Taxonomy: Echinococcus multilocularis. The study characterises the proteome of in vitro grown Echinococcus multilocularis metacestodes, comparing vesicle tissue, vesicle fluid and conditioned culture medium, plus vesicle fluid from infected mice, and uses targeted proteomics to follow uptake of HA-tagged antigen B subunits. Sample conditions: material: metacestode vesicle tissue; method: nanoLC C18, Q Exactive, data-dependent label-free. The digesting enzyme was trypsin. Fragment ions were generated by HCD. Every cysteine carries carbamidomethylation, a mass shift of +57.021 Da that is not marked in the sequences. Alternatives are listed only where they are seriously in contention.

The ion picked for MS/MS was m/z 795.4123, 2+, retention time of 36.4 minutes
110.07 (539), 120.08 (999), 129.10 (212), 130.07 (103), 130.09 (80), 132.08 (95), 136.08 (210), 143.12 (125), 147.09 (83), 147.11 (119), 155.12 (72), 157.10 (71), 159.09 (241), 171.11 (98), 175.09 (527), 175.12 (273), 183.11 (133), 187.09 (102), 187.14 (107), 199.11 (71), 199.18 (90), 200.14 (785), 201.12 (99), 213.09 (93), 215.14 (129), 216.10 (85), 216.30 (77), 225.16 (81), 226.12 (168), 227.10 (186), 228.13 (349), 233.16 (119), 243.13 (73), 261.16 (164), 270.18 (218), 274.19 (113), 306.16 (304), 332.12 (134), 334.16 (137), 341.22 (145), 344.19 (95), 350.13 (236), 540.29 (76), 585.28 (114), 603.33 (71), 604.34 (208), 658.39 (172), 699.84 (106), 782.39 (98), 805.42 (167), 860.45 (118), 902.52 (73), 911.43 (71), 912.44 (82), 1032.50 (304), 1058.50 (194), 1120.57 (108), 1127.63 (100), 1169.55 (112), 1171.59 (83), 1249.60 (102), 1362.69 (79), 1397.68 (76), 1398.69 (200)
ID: NILEDTVTTGNWVK
Probability: 99%
Next best: none close
Backbone bonds with an ion: 7 of 13
Protein match: long-chain-fatty-acid--CoA ligase (EmuJ_000445600, A0A068XYB0)
Location: 203-216
Protein's organism: Echinococcus multilocularis
Measured neutral mass: 1588.810 Da
Annotated peaks:
110.07 539 unknown
120.08 999 unknown
129.10 212 y1-H2O
130.07 103 unknown
130.09 80 y1-NH3
132.08 95 unknown
136.08 210 unknown
143.12 125 unknown
147.09 83 unknown
147.11 119 y1
155.12 72 unknown
157.10 71 unknown
159.09 241 imm W
171.11 98 unknown
175.09 527 unknown
175.12 273 unknown
183.11 133 unknown
187.09 102 unknown
187.14 107 unknown
199.11 71 unknown
199.18 90 unknown
200.14 785 a2
201.12 99 unknown
213.09 93 unknown
215.14 129 unknown
216.10 85 unknown
216.30 77 unknown
225.16 81 unknown
226.12 168 unknown
227.10 186 unknown
228.13 349 b2
233.16 119 unknown
243.13 73 unknown
261.16 164 unknown
270.18 218 unknown
274.19 113 unknown
306.16 304 unknown
332.12 134 unknown
334.16 137 unknown
341.22 145 b3
344.19 95 unknown
350.13 236 unknown
540.29 76 unknown
585.28 114 b5
603.33 71 y5
604.34 208 unknown
658.39 172 unknown
699.84 106 unknown
782.39 98 unknown
805.42 167 y7
860.45 118 unknown
902.52 73 unknown
911.43 71 unknown
912.44 82 unknown
1032.50 304 unknown
1058.50 194 unknown
1120.57 108 y10
1127.63 100 unknown
1169.55 112 unknown
1171.59 83 unknown
1249.60 102 y11
1362.69 79 y12
1397.68 76 unknown
1398.69 200 unknown